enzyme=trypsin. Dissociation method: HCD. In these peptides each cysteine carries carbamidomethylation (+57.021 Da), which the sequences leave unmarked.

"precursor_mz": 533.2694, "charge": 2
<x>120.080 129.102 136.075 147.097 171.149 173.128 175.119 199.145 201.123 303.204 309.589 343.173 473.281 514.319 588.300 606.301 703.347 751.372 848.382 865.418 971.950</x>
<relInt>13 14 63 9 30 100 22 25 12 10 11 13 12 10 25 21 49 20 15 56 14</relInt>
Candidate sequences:
1) SINYDINAR (99%)
Modified residues: none
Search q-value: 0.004
Precursor neutral mass: 1064.524 Da
Assignments: Y immonium = 136.08, a2 = 173.13, y1 = 175.12, b2 = 201.12, y3-NH3 = 343.17, y4 = 473.28, y5 = 588.30, y6 = 751.37, y7-NH3 = 848.38, y7 = 865.42